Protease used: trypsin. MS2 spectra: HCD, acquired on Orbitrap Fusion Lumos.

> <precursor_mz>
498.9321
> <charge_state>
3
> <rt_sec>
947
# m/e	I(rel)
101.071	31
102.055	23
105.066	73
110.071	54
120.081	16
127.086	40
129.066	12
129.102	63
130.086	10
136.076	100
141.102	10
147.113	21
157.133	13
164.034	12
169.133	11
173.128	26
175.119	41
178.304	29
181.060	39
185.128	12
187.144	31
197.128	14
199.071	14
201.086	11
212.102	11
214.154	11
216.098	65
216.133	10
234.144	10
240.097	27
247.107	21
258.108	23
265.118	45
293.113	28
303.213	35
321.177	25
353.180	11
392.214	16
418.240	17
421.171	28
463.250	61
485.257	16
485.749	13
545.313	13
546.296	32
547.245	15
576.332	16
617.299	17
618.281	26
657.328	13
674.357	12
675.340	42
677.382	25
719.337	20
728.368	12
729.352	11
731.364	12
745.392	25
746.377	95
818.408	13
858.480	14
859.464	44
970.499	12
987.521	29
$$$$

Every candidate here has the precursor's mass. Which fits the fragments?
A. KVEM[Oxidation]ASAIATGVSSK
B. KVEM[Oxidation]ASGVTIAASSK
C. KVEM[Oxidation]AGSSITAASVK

Chosen: B (KVEM[Oxidation]ASGVTIAASSK).

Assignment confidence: very high
Interpreted peaks:
* 129.102 = y1-H2O
* 463.250 = y5
* 675.340 = y14-NH3(2+)
* 677.382 = y7
* 321.177 = y3
* 102.055 = immonium E
* 147.113 = y1
* 719.337 = b7
* 576.332 = y6
* 392.214 = y4
* 818.408 = b8
* 130.086 = y1-NH3
* 234.144 = y2
* 216.133 = y2-H2O